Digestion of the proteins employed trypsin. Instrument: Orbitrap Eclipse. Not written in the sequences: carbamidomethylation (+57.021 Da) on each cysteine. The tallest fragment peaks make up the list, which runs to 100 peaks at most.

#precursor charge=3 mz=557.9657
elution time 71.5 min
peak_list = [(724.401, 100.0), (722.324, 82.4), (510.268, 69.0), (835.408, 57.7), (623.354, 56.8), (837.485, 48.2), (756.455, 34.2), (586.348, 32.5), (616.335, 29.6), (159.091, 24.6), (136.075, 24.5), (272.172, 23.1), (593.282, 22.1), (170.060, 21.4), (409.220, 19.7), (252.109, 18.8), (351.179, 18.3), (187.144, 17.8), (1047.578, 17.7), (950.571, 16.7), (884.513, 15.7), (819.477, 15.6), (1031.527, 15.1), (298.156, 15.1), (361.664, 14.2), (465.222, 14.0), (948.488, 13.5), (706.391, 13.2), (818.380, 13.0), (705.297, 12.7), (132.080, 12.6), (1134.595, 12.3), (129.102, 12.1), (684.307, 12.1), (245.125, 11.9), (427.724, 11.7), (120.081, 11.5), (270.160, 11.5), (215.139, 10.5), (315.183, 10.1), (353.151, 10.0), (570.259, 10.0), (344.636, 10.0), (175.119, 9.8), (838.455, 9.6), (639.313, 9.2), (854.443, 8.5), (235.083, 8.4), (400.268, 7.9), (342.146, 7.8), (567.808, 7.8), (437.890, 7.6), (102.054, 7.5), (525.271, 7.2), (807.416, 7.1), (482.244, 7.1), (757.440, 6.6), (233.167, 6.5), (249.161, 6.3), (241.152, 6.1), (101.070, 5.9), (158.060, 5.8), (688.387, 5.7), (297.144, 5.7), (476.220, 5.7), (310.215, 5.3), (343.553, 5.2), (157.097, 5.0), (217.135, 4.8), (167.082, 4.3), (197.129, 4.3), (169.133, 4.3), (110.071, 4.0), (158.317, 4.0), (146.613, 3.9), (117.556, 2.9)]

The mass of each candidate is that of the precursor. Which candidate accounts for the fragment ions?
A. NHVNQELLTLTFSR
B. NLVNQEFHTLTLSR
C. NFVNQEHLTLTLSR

Choice A, NHVNQELLTLTFSR.

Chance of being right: 0.99
Matched peaks: {"101.07": "immonium Q", "102.05": "immonium E", "110.07": "immonium H", "120.08": "immonium F", "175.12": "y1+", "187.14": "internal LT-CO", "197.13": "internal LT-H2O", "215.14": "internal LT", "235.08": "b2-NH3+", "245.13": "y2-NH3+", "252.11": "b2+", "297.14": "b5++", "351.18": "b3+", "353.15": "b6-NH3++", "361.66": "b6++", "409.22": "y3+", "465.22": "b4+", "510.27": "y4+", "525.27": "b9++", "593.28": "b5+", "623.35": "y5+", "705.30": "b6-NH3+", "706.39": "y6-H2O+", "722.32": "b6+", "724.40": "y6+", "807.42": "a7+", "818.38": "b7-NH3+", "819.48": "y7-H2O+", "835.41": "b7+", "837.49": "y7+", "948.49": "b8+", "950.57": "y8+", "1031.53": "b9-H2O+"}